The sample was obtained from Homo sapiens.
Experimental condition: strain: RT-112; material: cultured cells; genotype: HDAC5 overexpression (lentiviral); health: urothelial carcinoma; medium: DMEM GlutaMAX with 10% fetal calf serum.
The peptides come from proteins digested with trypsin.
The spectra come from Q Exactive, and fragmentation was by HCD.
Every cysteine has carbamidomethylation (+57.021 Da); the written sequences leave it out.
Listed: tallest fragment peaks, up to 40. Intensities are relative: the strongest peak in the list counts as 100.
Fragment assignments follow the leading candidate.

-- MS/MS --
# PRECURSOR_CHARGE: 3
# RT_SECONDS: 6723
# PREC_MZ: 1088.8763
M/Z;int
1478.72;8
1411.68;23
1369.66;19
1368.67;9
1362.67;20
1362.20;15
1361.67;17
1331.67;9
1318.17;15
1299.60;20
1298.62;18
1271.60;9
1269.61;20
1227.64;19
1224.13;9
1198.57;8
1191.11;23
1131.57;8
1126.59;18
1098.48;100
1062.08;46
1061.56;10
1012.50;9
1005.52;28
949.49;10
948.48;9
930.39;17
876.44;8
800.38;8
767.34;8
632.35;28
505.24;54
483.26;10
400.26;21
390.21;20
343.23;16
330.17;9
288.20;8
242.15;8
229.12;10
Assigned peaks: 390.21 (y3 +SQR) | 505.24 (y4 +D) | 767.34 (y6 +FN(+0.98)) | 930.39 (y7 +Y) | 1098.48 (y9 +PA) | 1411.68 (y12 +ITV)
Best hit: MKETAEAYLGQPVKHAVITVPAYFN(+0.98)DSQR
Certainty: 90%
PTMs: deamidation on N25 | Chemical formula: C146H226N38O45S | Intensity explained: 31% | Cleavages seen: 6 of 28 | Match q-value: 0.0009 | Measured neutral mass: 3263.607 Da | Residues the ladder does not order: M1-V17, I18-V20, P21-A22, F24-N25, S27-R29